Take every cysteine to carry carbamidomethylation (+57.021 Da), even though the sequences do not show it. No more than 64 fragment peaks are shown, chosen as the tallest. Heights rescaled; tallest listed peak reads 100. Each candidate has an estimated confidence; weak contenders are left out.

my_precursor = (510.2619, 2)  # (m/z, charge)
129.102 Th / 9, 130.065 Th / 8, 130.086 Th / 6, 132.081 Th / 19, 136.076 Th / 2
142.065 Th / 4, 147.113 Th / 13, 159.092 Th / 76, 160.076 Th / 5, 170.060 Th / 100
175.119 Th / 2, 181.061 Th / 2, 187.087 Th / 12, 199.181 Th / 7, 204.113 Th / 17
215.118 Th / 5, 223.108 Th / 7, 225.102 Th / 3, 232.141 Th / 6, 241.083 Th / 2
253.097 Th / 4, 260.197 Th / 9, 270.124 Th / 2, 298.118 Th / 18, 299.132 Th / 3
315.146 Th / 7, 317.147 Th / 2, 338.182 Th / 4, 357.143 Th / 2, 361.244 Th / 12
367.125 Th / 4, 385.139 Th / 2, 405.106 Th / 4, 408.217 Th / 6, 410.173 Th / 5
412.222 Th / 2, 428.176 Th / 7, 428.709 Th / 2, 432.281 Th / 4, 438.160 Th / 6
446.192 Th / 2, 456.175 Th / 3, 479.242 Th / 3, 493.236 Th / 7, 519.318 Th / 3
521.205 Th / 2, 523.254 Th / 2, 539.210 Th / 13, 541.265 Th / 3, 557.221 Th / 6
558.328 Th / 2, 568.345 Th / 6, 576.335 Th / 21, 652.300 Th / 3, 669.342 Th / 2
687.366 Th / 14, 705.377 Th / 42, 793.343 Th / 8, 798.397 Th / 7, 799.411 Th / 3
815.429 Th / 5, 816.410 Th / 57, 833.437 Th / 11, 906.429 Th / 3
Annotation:
129.102 → y1-H2O
130.086 → y1-NH3
147.113 → y1
159.092 → immonium W
260.197 → y2
298.118 → b2-NH3
315.146 → b2
317.147 → int GSAT
361.244 → y3
408.217 → y8-H2O 2+
432.281 → y4
519.318 → y5
558.328 → y6-H2O
576.335 → y6
687.366 → y7-H2O
705.377 → y7
815.429 → y8-H2O
816.410 → y8-NH3
833.437 → y8
Shortlist:
1) WQEGSATLK	firm
Mods: none
Error: +0.9 ppm
Matched intensity: 50%
Bond coverage: 8 of 8
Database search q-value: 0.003
Residues whose order the peaks leave open: none

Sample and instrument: The protease used was trypsin. Mass spectrometer: Q Exactive HF. Fragmentation method: HCD.